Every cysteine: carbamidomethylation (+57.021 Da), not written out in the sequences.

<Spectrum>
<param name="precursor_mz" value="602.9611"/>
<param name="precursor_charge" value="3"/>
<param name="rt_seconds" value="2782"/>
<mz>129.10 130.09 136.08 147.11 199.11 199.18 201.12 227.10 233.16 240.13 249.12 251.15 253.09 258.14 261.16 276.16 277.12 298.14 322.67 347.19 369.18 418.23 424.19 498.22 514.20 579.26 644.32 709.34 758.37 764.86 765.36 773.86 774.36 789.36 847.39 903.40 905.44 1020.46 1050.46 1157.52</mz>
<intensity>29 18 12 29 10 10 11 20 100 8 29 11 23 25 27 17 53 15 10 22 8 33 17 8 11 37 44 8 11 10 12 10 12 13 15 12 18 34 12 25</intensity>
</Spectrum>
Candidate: IFEFLHDFNPEAAEK 0.99
Mods: none; Chemical formula: C85H119N19O25; Calculated monoisotopic mass: 1805.8625 Da; Error: -0.5 ppm; Intensity explained: 91%; From protein: Plasmid stabilization system protein (VSAL_p840_53, B6ET24); Position in protein: 15-29; Observed mass: 1805.861 Da
Ions assigned:
* 129.10 = y1-H2O+
* 130.09 = y1-NH3+
* 147.11 = y1+
* 199.11 = int PE-CO
* 227.10 = int PE
* 233.16 = a2+
* 249.12 = int FE-CO
* 251.15 = int LH
* 253.09 = int HD
* 258.14 = y2-H2O+
* 261.16 = b2+
* 276.16 = y2+
* 277.12 = int FE
* 298.14 = int PEA
* 322.67 = y6++
* 347.19 = y3+
* 369.18 = int PEAA
* 418.23 = y4+
* 424.19 = int FEF
* 498.22 = int PEAAE
* 514.20 = int HDFN
* 579.26 = y10++
* 644.32 = y6+
* 709.34 = y12++
* 758.37 = y7+
* 764.86 = y13-H2O++
* 765.36 = y13-H2O++ isotope
* 773.86 = y13++
* 774.36 = y13++ isotope
* 847.39 = y14++
* 905.44 = y8+
* 1020.46 = y9+
* 1157.52 = y10+

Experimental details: The sample analysed here came from Aliivibrio salmonicida LFI1238. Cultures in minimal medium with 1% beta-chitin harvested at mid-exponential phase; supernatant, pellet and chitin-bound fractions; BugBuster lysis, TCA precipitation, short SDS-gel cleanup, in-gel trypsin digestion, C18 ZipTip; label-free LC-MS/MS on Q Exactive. Sample details: strain: LFI1238; medium: minimal medium with 1% beta-chitin as sole carbon source; time: mid-exponential phase. The peptides come from proteins digested with trypsin. Setup: Q Exactive, HCD.